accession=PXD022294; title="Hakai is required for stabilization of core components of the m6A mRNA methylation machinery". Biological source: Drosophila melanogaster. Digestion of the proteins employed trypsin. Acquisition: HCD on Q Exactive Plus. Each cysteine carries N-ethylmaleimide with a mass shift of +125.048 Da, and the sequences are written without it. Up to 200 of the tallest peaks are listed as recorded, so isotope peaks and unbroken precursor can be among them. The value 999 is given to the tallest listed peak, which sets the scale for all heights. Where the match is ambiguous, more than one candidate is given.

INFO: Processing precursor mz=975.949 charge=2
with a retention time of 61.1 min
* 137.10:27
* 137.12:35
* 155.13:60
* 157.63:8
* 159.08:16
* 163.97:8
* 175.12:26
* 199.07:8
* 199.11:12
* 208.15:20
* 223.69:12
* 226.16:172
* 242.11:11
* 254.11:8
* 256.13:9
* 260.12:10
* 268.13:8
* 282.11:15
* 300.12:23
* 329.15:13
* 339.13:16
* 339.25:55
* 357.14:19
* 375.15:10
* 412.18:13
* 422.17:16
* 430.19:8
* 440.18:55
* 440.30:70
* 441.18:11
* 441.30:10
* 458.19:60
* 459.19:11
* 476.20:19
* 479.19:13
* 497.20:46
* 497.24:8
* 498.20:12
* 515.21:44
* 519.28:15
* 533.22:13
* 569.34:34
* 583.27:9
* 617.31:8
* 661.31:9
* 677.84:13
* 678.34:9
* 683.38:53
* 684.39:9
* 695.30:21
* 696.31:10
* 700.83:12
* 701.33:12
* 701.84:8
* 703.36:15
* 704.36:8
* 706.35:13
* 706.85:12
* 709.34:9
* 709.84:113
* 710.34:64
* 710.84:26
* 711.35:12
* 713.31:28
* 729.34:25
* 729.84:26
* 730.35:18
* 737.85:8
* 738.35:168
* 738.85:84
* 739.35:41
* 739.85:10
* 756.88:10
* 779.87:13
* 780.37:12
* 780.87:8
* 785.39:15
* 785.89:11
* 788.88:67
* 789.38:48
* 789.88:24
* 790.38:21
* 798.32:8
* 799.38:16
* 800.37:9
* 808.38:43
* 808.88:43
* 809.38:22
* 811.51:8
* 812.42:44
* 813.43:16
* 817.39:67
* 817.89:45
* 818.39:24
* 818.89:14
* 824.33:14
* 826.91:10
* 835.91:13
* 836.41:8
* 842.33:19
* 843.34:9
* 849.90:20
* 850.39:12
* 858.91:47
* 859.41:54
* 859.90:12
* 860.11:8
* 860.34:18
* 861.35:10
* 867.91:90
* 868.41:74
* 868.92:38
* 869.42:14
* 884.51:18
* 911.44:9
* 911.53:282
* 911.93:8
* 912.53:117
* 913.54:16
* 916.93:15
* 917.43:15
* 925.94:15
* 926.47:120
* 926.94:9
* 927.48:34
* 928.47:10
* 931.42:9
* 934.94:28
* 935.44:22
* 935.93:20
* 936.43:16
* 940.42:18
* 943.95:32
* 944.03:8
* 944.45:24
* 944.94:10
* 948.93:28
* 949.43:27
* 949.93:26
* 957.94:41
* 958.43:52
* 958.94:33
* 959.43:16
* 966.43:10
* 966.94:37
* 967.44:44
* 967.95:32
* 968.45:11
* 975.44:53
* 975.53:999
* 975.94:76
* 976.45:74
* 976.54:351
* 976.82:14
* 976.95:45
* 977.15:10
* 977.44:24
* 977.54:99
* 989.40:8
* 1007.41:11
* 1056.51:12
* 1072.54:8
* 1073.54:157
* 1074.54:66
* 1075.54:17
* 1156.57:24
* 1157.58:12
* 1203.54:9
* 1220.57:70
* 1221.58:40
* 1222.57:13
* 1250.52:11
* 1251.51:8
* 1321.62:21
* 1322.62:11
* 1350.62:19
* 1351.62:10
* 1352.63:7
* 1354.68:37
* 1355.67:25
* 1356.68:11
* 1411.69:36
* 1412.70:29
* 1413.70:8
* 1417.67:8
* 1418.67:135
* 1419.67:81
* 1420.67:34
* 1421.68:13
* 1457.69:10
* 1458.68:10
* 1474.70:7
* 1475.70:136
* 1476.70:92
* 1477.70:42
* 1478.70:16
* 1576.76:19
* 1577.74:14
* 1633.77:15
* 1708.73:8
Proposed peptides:
  ESTGTGPTM[+15.9949]FNENETIAK[+8.0142] (high)
Calculated monoisotopic mass: 1949.8768 Da
Cleavages seen: 16 of 17
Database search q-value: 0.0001
Protein match: Vacuolar protein sorting-associated protein 26 (Vps26, Q9W552)
Organism: Drosophila melanogaster
Marked peaks: [(226.16, "y2"), (738.35, "y13++"), (1073.54, "y9"), (1475.70, "y13"), (1418.67, "y12"), (926.47, "y8"), (709.84, "y12++"), (1476.70, "y13 isotope"), (867.91, "y16++"), (738.85, "y13++ isotope"), (1419.67, "y12 isotope"), (975.94, "parent++"), (868.41, "y16++ isotope"), (976.45, "parent++ isotope"), (440.30, "y4"), (1220.57, "y10"), (817.39, "y15++"), (788.88, "y14++"), (1074.54, "y9 isotope"), (710.34, "y12++ isotope"), (458.19, "b5-H2O"), (155.13, "y1"), (339.25, "y3"), (859.41, "y16-H2O++ isotope"), (683.38, "y6"), (789.38, "y14++ isotope"), (858.91, "y16-H2O++"), (976.95, "parent++ 2nd isotope"), (817.89, "y15++ isotope"), (515.21, "b6-H2O"), (967.44, "parent-H2O++ isotope"), (812.42, "y7"), (808.88, "y15-H2O++ isotope"), (808.38, "y15-H2O++"), (1477.70, "y13 2nd isotope"), (739.35, "y13++ 2nd isotope"), (1221.58, "y10 isotope"), (868.92, "y16++ 2nd isotope"), (1354.68, "y12-CH4SO"), (966.94, "parent-H2O++"), (1411.69, "y13-CH4SO"), (137.12, "y1-H2O"), (569.34, "y5"), (1420.67, "y12 2nd isotope"), (927.48, "y8 isotope"), (943.95, "parent-CH4SO++"), (967.95, "parent-H2O++ 2nd isotope"), (1412.70, "y13-CH4SO isotope"), (713.31, "b8-H2O"), (729.84, "y13-NH3++"), (710.84, "y12++ 2nd isotope"), (729.34, "y13-H2O++"), (1355.67, "y12-CH4SO isotope"), (1156.57, "y10-CH4SO"), (789.88, "y14++ 2nd isotope"), (818.39, "y15++ 2nd isotope"), (944.45, "parent-CH4SO++ isotope"), (300.12, "b3-H2O"), (809.38, "y15-H2O++ 2nd isotope"), (1321.62, "y11"), (790.38, "y14++ 3rd isotope"), (208.15, "y2-H2O"), (357.14, "b4-H2O"), (476.20, "b5"), (860.34, "b9-H2O"), (730.35, "y13-NH3++ isotope"), (1075.54, "y9 2nd isotope"), (159.08, "int(TG)"), (1478.70, "y13 3rd isotope"), (813.43, "y7 isotope"), (785.39, "y15-CH4SO++"), (1633.77, "y15"), (869.42, "y16++ 3rd isotope"), (818.89, "y15++ 3rd isotope"), (706.35, "y13-CH4SO++"), (779.87, "y14-H2O++"), (835.91, "y16-CH4SO++"), (1222.57, "y10 2nd isotope"), (533.22, "b6"), (1421.68, "y12 3rd isotope"), (677.84, "y12-CH4SO++"), (700.83, "y12-H2O++"), (711.35, "y12++ 3rd isotope"), (859.90, "y16-H2O++ 2nd isotope"), (199.11, "int(PT)"), (706.85, "y13-CH4SO++ isotope"), (780.37, "y14-H2O++ isotope"), (1157.58, "y10-CH4SO isotope"), (701.33, "y12-H2O++ isotope"), (1056.51, "y9-NH3"), (1007.41, "b10-H2O"), (1356.68, "y12-CH4SO 2nd isotope"), (242.11, "int(TGT-H2O)"), (1322.62, "y11 isotope"), (459.19, "b5-H2O isotope"), (785.89, "y15-CH4SO++ isotope"), (968.45, "parent-H2O++ 3rd isotope"), (739.85, "y13++ 3rd isotope"), (928.47, "y8 2nd isotope"), (1458.68, "y13-NH3"), (260.12, "int(TGT)"), (1457.69, "y13-H2O"), (861.35, "b9-H2O isotope"), (375.15, "b4"), (441.30, "y4 isotope"), (756.88, "y14-CH4SO++"), (684.39, "y6 isotope"), (661.31, "y11++"), (256.13, "int(TGP)"), (1203.54, "y10-NH3"), (678.34, "y12-CH4SO++ isotope"), (701.84, "y12-H2O++ 2nd isotope"), (780.87, "y14-H2O++ 2nd isotope"), (836.41, "y16-CH4SO++ isotope"), (199.07, "b2-H2O"), (1413.70, "y13-CH4SO 2nd isotope")]